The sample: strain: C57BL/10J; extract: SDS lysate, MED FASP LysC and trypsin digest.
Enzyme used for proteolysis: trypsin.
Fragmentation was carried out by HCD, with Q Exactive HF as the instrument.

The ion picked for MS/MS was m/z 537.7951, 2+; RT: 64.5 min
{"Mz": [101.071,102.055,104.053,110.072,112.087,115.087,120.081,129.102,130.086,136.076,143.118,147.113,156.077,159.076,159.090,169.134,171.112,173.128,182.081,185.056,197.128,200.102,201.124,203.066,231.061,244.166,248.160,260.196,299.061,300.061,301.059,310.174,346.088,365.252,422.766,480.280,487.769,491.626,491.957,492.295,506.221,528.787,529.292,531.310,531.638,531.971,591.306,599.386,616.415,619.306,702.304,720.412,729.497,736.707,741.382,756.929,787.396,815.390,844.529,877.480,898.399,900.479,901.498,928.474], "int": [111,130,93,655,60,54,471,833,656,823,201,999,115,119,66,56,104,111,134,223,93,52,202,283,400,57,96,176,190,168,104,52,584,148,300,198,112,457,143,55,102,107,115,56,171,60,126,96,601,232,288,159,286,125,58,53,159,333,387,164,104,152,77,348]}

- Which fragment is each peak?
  [(147.113, "y(1)"), (129.102, "y(1)-H2O"), (130.086, "y(1)-NH3"), (616.415, "y(5)"), (346.088, "b(3)"), (231.061, "b(2)"), (844.529, "y(7)"), (928.474, "b(8)"), (815.390, "b(7)"), (422.766, "y(7)++"), (702.304, "b(6)"), (729.497, "y(6)"), (203.066, "a(2)"), (201.124, "int IS"), (480.280, "y(8)++"), (260.196, "y(2)"), (787.396, "a(7)"), (900.479, "a(8)"), (365.252, "y(6)++"), (529.292, "precursor-H2O++ M+1"), (173.128, "int IS-CO"), (528.787, "precursor-H2O++"), (599.386, "y(5)-NH3"), (112.087, "imm(R-NH3)")]

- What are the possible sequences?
  DDDISRLLK - 0.99

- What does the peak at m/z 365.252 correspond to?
  m/z 365.252 corresponds to y(6)++, i.e. the last 6 residues (ISRLLK), charge 2+.

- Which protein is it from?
  Exocyst complex component 4 (Exoc4, O35382), residues 643 to 651.

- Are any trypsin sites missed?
  Total missed: 1 (after R6).